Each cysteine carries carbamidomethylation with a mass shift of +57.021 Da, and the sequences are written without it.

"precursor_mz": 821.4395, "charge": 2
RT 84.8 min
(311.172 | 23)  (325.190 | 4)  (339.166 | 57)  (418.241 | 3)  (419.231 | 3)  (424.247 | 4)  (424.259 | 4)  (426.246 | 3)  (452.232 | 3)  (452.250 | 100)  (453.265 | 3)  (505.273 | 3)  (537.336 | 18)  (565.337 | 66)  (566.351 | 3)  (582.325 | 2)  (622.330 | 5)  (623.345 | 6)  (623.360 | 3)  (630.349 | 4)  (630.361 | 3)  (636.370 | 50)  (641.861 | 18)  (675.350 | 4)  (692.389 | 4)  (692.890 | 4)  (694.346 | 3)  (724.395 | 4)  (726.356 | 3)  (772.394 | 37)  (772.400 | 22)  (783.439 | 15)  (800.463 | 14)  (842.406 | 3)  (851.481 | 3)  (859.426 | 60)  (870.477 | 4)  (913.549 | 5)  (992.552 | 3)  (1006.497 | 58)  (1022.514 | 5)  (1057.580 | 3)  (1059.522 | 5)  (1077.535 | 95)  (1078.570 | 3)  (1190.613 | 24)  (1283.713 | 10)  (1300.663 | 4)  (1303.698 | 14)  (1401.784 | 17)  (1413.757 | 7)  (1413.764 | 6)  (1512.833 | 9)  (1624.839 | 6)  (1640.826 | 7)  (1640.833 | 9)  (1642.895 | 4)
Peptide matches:
- [Gln->pyro-Glu]-QAGVLIAFSPEQTAAR (confident)
Modifications: cyclisation to pyroglutamate on the N-terminus
Chemical formula: C73H116N20O23
Monoisotopic mass: 1640.8522 Da
Share of listed intensity explained: 75%
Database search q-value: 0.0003
Neutral mass: 1640.864 Da
Order taken from the database: Q1-V4, E11-Q12, T13-R16
Peak annotations:
311.172  a4
339.166  b4
418.241  y4
419.231  IAFS internal
424.259  a5
452.250  b5
537.336  a6
565.337  b6
636.370  b7
675.350  y6
692.890  y13-18^2
772.394  y7
783.439  b8
842.406  y8-17
859.426  y8
870.477  b9
1006.497  y9
1059.522  y10-18
1077.535  y10
1190.613  y11
1303.698  y12

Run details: Proteolysis: trypsin. Instrument of acquisition: timsTOF HT.